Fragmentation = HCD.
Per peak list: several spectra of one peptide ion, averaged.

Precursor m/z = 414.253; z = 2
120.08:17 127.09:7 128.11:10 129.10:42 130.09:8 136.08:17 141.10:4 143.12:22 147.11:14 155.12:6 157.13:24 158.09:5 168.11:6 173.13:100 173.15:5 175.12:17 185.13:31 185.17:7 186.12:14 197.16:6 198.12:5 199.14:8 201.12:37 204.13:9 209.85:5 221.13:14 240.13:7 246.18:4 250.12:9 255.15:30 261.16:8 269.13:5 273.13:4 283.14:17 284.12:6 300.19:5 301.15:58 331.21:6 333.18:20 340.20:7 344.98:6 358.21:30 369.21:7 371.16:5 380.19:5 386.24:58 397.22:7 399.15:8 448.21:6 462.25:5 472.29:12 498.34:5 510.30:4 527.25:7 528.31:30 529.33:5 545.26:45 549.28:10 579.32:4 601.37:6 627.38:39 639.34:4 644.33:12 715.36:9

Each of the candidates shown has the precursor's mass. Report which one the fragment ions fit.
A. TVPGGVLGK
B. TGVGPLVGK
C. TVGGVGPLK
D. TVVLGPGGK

Final answer: D, TVVLGPGGK.

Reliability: near certain
Peak identities:
- y1-H2O, 129.10
- y1-NH3, 130.09
- y1, 147.11
- a2, 173.13
- y2-H2O, 186.12
- b2, 201.12
- y2, 204.13
- y3, 261.16
- internal GPGG, 269.13
- b3, 300.19
- y4-H2O, 340.20
- y4, 358.21
- y6, 528.31
- y6 13C, 529.33
- y7, 627.38